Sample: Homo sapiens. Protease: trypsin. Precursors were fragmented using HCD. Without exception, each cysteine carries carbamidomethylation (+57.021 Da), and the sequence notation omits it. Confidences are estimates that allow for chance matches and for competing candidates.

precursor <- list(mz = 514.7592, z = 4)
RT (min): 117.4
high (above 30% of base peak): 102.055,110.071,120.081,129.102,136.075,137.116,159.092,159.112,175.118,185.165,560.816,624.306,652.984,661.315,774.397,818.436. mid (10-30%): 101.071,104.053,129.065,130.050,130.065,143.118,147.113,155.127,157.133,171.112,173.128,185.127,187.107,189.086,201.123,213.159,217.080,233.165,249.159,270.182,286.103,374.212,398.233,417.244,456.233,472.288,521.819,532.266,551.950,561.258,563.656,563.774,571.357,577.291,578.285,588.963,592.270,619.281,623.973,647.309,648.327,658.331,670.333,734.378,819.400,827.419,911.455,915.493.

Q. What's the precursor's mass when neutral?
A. Multiplying (m/z − 1.00728) by 4 gives a neutral mass of 2055.008 Da.

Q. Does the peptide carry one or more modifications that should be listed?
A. No modifications to list.

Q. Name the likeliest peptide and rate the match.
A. VSSEWKNVSQHLEDLER (99%)

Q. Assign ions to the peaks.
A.
imm Q: 101.071
imm E: 102.055
imm H: 110.071
imm W: 159.092
a2: 159.112
y1: 175.118
b2: 187.107
y3: 417.244
y7++: 456.233
y4: 532.266
y13+++: 551.950
y9++: 563.774
y15+++: 623.973
y15+++ 13C: 624.306
y16+++: 652.984
y5: 661.315
y11++: 670.333
y12++: 734.378
y6: 774.397
y13++: 827.419
y7: 911.455

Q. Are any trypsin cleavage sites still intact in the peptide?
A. The chain stayed uncut after K6, which makes 1.

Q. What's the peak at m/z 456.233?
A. At m/z 456.233 the ion is y7++, which denotes the last 7 residues (HLEDLER), charge 2+.

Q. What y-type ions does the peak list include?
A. y1, y3, y4, y5, y6, y7, y9, y11, y12, y13, y15 and y16.